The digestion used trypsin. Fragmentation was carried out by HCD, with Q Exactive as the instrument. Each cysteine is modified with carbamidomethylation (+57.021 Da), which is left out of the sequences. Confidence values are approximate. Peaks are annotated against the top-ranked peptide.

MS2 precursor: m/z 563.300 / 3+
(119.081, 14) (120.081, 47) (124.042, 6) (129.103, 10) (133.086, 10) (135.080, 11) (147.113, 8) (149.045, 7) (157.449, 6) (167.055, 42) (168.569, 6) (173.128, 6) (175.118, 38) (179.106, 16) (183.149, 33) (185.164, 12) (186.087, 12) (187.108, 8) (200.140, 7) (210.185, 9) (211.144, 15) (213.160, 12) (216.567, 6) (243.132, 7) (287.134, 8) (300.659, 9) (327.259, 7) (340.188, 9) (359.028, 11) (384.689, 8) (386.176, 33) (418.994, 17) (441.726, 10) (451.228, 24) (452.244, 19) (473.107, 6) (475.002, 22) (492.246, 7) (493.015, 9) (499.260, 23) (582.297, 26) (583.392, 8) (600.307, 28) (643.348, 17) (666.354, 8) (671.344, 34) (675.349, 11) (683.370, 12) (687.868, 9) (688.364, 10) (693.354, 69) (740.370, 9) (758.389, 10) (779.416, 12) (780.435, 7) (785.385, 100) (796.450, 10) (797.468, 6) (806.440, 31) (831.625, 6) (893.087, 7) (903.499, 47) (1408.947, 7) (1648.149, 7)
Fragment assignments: 785.39 (b7), 693.35 (y5), 903.50 (y7), 120.08 (F immonium), 175.12 (y1), 671.34 (b6), 183.15 (int PL-CO), 386.18 (b3), 806.44 (y6), 600.31 (b5), 582.30 (b5-H2O), 451.23 (y3), 499.26 (b4), 452.24 (y7^2+), 643.35 (y11-NH3^2+), 211.14 (int PL), 186.09 (int AN), 675.35 (y5-H2O), 441.73 (b8^2+), 340.19 (int PLE), 300.66 (b5^2+), 287.13 (y2-NH3), 384.69 (b7-NH3^2+), 243.13 (int LE)
Likeliest peptide: RNDLTANPLELFER (confidence 0.99)
Chemical formula: C73H118N22O24 | Theoretical neutral mass: 1686.8689 Da | Explained intensity: 62% | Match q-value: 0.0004 | Precursor neutral mass: 1686.878 Da